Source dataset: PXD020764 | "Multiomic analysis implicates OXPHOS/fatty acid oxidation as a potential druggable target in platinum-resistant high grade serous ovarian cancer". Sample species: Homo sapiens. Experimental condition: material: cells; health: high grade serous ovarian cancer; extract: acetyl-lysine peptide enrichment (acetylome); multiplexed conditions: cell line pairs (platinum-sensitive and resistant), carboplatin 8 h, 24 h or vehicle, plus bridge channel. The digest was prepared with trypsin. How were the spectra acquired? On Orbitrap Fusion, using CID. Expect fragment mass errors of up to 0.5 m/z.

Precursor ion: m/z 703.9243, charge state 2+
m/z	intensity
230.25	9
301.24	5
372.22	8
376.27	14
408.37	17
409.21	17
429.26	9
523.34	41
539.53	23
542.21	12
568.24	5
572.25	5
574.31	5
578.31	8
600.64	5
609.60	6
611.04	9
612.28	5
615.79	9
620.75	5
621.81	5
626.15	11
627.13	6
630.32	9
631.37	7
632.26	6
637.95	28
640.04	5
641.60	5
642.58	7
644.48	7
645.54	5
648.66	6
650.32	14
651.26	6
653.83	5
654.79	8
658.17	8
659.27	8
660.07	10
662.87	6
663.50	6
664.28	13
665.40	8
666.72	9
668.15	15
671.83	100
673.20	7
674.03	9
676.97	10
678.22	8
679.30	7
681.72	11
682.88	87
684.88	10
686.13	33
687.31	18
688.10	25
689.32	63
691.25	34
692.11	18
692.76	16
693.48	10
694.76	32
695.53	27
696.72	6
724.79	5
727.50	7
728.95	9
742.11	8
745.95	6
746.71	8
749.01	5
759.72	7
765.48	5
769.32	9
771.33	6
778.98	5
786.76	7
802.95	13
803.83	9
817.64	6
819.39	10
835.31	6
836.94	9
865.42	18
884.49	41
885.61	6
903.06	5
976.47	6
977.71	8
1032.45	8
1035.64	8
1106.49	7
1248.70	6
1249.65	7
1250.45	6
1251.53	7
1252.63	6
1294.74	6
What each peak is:
m/z 376.27: y1+
m/z 523.34: y2+
m/z 865.42: y5+
m/z 1035.64: y7+
m/z 301.24: b1+
m/z 372.22: b2+
m/z 429.26: b3+
m/z 542.21: b4+
m/z 769.32: b6+
m/z 884.49: b7+
m/z 694.76: prec-H2O++
m/z 885.61: b7+ isotope
Putative peptide: [+229.1629]-AAGIGK[+42.0106]DFK[+229.1629] [99%]
Molecular formula: C59[13C]8H109N13[15N]2O17
Share of listed intensity explained: 16%
Organism: Homo sapiens
Stretches of unproven order: G5-K6